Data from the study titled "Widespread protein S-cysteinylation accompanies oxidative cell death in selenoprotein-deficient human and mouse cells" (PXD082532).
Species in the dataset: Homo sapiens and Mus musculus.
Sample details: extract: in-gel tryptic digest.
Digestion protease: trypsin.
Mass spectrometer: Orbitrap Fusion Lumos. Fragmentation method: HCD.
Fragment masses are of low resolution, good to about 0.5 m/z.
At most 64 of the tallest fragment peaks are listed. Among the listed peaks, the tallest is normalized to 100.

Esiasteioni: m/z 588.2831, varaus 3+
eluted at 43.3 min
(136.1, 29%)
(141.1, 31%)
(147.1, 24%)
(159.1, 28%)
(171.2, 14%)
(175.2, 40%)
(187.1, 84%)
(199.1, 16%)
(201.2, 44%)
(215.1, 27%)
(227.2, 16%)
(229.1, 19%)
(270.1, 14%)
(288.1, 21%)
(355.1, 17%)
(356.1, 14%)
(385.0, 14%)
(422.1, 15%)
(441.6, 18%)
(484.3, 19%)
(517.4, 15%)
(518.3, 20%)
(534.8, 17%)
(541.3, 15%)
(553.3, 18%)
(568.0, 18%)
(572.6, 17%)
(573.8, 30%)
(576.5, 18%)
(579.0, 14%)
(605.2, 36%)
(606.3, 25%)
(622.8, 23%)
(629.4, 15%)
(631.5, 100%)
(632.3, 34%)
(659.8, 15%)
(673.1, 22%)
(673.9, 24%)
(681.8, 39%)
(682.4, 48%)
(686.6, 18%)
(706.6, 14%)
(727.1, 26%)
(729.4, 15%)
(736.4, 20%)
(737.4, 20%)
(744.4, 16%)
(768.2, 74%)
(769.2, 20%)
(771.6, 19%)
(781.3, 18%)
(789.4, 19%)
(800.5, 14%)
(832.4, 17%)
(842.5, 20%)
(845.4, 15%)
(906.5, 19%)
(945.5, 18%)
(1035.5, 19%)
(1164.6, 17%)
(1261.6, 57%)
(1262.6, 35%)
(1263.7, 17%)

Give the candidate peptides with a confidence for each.
ADTLTPEEC[Nethylmaleimide]QQFKK (prob. 99%)

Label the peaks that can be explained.
y1 +K	147.1
y3 +FK	422.1
y6 +C[Nethylmaleimide]QQ	906.5
y7 +E	1035.5
y7(2+)	518.3
y8 +E	1164.6
y9 +P	1261.6
y9(2+)	631.5
y10(2+) +T	681.8
y12(2+) +TL	789.4
b2 +AD	187.1
b3 +T	288.1
b4(2+) +L	201.2
b3-H2O	270.1
b5-H2O	484.3
a2	159.1
y9 iso1	1262.6